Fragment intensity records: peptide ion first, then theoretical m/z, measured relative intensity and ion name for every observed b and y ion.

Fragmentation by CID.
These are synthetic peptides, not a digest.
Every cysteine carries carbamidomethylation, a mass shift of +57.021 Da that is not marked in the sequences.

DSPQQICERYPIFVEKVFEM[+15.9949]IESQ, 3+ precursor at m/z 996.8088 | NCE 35
-----
363.151, 1 "y3"
428.178, 1 "b4"
476.235, 1 "y4"
556.236, 1 "b5"
623.271, 2 "y5"
628.297, 1 "y10^2+"
639.283, 3 "b10^2+"
669.320, 2 "b6"
744.351, 4 "b12^2+"
751.366, 2 "y12^2+"
752.313, 4 "y6"
817.885, 6 "b13^2+"
829.351, 3 "b7"
856.434, 3 "y14^2+"
867.419, 11 "b14^2+"
899.382, 5 "y7"
931.941, 10 "b15^2+"
937.966, 4 "y15^2+"
958.393, 4 "b8"
1016.016, 2 "y16^2+"
1045.522, 11 "b17^2+"
1080.538, 3 "y17^2+"
1114.495, 2 "b9"
1119.057, 20 "b18^2+"
1126.545, 3 "y9"
1160.553, 4 "y18^2+"
1183.578, 17 "b19^2+"
1217.095, 2 "y19^2+"
1255.588, 3 "y10"
1257.096, 13 "b20^2+"
1277.558, 6 "b10"
1281.124, 1 "y20^2+"
1313.638, 31 "b21^2+"
1345.154, 1 "y21^2+"
1354.656, 5 "y11"
1374.611, 1 "b11"
1378.159, 100 "b22^2+"
1393.680, 1 "y22^2+"
1421.675, 31 "b23^2+"
1487.695, 3 "b12"
1501.724, 1 "y12"
1614.808, 1 "y13"
1634.763, 2 "b13"
1711.861, 1 "y14"
1733.832, 2 "b14"
1862.874, 1 "b15"
-----

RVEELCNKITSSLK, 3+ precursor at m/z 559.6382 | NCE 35
-----
256.177, 4 "b2"
260.197, 4 "y2"
268.158, 1 "y5^2+"
314.177, 4 "b5^2+"
347.229, 5 "y3"
385.219, 21 "b3"
388.747, 10 "y7^2+"
394.192, 2 "b6^2+"
434.261, 17 "y4"
445.769, 17 "y8^2+"
451.213, 1 "b7^2+"
514.262, 71 "b4"
515.261, 20 "b8^2+"
525.784, 13 "y9^2+"
535.309, 76 "y5"
571.803, 33 "b9^2+"
582.326, 37 "y10^2+"
622.327, 9 "b10^2+"
627.346, 70 "b5"
646.848, 7 "y11^2+"
648.393, 100 "y6"
665.843, 6 "b11^2+"
709.359, 15 "b12^2+"
711.369, 3 "y12^2+"
760.903, 8 "y13^2+"
765.901, 17 "b13^2+"
776.488, 16 "y7"
787.377, 48 "b6"
890.531, 22 "y8"
901.420, 37 "b7"
1029.515, 14 "b8"
1050.561, 3 "y9"
1142.599, 4 "b9"
1163.645, 1 "y10"
1243.646, 1 "b10"
-----

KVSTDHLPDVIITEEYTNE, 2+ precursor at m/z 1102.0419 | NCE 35
-----
315.203, 1 "b3"
363.151, 4 "y3"
416.250, 1 "b4"
497.254, 1 "b9^2+"
526.214, 12 "y4"
531.277, 10 "b5"
546.788, 1 "b10^2+"
603.330, 2 "b11^2+"
655.257, 7 "y5"
659.872, 2 "b12^2+"
668.336, 12 "b6"
710.396, 3 "b13^2+"
774.917, 4 "b14^2+"
781.420, 100 "b7"
784.300, 6 "y6"
839.438, 20 "b15^2+"
878.473, 4 "b8"
885.347, 17 "y7"
894.420, 2 "y15^2+"
920.970, 48 "b16^2+"
944.944, 3 "y16^2+"
971.494, 51 "b17^2+"
988.460, 4 "y17^2+"
993.500, 25 "b9"
998.431, 21 "y8"
1028.515, 63 "b18^2+"
1037.994, 13 "y18^2+"
1092.568, 29 "b10"
1111.515, 2 "y9"
-----

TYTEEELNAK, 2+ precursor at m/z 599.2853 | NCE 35
-----
218.150, 2 "y2"
265.118, 22 "b2"
332.193, 7 "y3"
352.185, 1 "y6^2+"
366.166, 5 "b3"
416.706, 1 "y7^2+"
445.277, 7 "y4"
467.230, 10 "y8^2+"
495.209, 3 "b4"
548.761, 4 "y9^2+"
574.320, 10 "y5"
624.251, 3 "b5"
703.362, 16 "y6"
753.294, 3 "b6"
832.405, 17 "y7"
866.378, 4 "b7"
933.452, 100 "y8"
980.421, 2 "b8"
1051.458, 2 "b9"
1096.516, 1 "y9"
-----

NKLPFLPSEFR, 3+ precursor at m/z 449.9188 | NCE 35
-----
175.119, 2 "y1"
226.119, 1 "y3^2+"
227.145, 1 "b4^2+"
243.145, 3 "b2"
300.679, 3 "b5^2+"
318.161, 100 "y5^2+"
322.187, 1 "y2"
356.229, 1 "b3"
357.221, 41 "b6^2+"
374.703, 4 "y6^2+"
405.747, 3 "b7^2+"
453.282, 1 "b4"
496.764, 3 "y8^2+"
538.262, 3 "y4"
553.306, 4 "y9^2+"
587.319, 1 "b10^2+"
600.350, 19 "b5"
617.353, 9 "y10^2+"
635.315, 39 "y5"
713.434, 39 "b6"
748.399, 1 "y6"
810.487, 1 "b7"
895.467, 1 "y7"
-----

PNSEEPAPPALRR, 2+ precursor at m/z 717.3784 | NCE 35
-----
212.103, 10 "b2"
299.135, 14 "b3"
331.220, 4 "y2"
355.227, 25 "y6^2+"
428.178, 18 "b4"
439.272, 73 "y8^2+"
444.304, 5 "y3"
503.793, 56 "y9^2+"
515.341, 6 "y4"
557.220, 50 "b5"
568.315, 6 "y10^2+"
611.831, 21 "y11^2+"
612.394, 26 "y5"
630.323, 6 "b12^2+"
654.273, 7 "b6"
668.852, 25 "y12^2+"
709.447, 96 "y6"
725.310, 5 "b7"
780.484, 3 "y7"
822.363, 3 "b8"
877.537, 100 "y8"
919.416, 1 "b9"
990.453, 8 "b10"
1006.579, 14 "y9"
1103.537, 2 "b11"
1135.622, 2 "y10"
1222.654, 2 "y11"
1259.638, 37 "b12"
-----